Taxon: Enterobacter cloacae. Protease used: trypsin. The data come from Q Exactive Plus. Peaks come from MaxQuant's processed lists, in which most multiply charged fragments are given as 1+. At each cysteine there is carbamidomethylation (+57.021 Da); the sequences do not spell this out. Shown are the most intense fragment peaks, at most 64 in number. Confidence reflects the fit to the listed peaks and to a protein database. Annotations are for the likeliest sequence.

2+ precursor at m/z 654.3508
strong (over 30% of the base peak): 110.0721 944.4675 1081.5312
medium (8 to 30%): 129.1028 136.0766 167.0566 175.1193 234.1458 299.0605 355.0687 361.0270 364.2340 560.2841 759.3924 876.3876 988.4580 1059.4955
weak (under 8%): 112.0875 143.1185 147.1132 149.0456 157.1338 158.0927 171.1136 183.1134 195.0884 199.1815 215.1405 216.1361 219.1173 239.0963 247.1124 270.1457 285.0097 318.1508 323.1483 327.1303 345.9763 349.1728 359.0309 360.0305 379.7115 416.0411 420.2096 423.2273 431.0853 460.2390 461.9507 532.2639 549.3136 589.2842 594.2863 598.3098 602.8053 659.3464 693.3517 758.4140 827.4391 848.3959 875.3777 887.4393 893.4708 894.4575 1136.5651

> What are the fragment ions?
147.1132 y1 +K, 234.1458 y2 +S, 349.1728 y3 +D, 420.2096 y4 +A, 759.3924 y7 +PEL, 887.4393 y9 +GA, 944.4675 y10 +G, 1081.5312 y11 +H, 364.2340 b3 +LIH, 549.3136 b6 +GGA, 129.1028 y1-H2O, 216.1361 y2-H2O, 532.2639 y11-H2O^2, 199.1815 a2, 195.0884 internal HG, 323.1483 internal HGGA, 110.0721 imm. H

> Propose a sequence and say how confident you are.
  LIHGGAPELADSK | 99%

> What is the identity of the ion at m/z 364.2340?
You are looking at b3 at m/z 364.2340, which corresponds to the first 3 residues (LIH), charge 1+.

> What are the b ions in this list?
b3 and b6.